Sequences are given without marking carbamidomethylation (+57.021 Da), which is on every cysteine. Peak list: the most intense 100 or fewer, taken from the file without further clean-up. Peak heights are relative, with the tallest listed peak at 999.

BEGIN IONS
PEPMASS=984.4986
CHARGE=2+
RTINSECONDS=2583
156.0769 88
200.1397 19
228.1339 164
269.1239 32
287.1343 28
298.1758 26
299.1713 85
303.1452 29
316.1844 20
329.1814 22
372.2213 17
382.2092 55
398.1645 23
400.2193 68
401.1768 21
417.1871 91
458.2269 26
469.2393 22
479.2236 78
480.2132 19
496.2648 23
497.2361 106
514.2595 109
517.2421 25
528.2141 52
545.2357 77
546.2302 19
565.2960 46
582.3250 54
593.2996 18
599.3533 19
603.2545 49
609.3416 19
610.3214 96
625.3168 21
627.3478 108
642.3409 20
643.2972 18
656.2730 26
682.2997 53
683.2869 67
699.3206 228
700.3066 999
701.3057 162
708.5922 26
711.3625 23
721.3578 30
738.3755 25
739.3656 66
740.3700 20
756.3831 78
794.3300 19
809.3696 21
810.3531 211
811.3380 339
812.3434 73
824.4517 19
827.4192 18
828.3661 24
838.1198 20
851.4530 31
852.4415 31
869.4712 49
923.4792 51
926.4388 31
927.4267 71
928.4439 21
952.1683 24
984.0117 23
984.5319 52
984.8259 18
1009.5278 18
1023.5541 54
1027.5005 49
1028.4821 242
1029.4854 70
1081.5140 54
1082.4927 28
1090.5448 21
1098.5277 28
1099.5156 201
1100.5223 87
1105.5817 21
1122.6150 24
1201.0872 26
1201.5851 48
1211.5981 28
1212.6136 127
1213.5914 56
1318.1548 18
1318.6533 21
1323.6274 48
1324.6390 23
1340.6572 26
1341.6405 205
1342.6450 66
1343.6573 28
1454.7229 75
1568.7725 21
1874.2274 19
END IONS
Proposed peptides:
* LNATNIELATVQPGQ[Deamidated]NFH: 0.95
Modifications: deamidation on Q15 | Elemental formula: C86H134N24O29 | Bond coverage: 16 of 17 | Precursor neutral mass: 1966.983 Da | Residues whose order the peaks leave open: L1-N2
Interpreted peaks: 156.0769 y1 | 200.1397 a2 | 228.1339 b2 | 269.1239 internal NAT-H2O | 287.1343 internal NAT | 299.1713 b3 | 303.1452 y2 | 329.1814 internal TNI | 372.2213 a4 | 382.2092 b4-H2O | 398.1645 internal PGQ[Deamidated]N | 400.2193 b4 | 401.1768 internal NATN | 417.1871 y3 | 458.2269 internal TNIE | 497.2361 b5-NH3 | 514.2595 b5 | 545.2357 internal PGQ[Deamidated]NF | 546.2302 y4 | 599.3533 a6 | 603.2545 y5 | 609.3416 b6-H2O | 610.3214 b6-NH3 | 627.3478 b6 | 683.2869 y6-NH3 | 700.3066 y6 | 701.3057 y6 isotope | 738.3755 b7-H2O | 739.3656 b7-NH3 | 740.3700 b7-NH3 isotope | 756.3831 b7 | 811.3380 y7-NH3 | 812.3434 y7-NH3 isotope | 828.3661 y7 | 851.4530 b8-H2O | 852.4415 b8-NH3 | 869.4712 b8 | 923.4792 b9-NH3 | 927.4267 y8 | 1023.5541 b10-H2O | 1028.4821 y9 | 1029.4854 y9 isotope | 1081.5140 y10-H2O | 1082.4927 y10-NH3 | 1099.5156 y10 | 1100.5223 y10 isotope | 1122.6150 b11-H2O | 1212.6136 y11 | 1323.6274 y12-H2O | 1324.6390 y12-H2O isotope | 1341.6405 y12 | 1342.6450 y12 isotope | 1343.6573 y12 2nd isotope | 1454.7229 y13 | 1568.7725 y14

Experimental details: The sample originates from Homo sapiens. Dissociation method: HCD.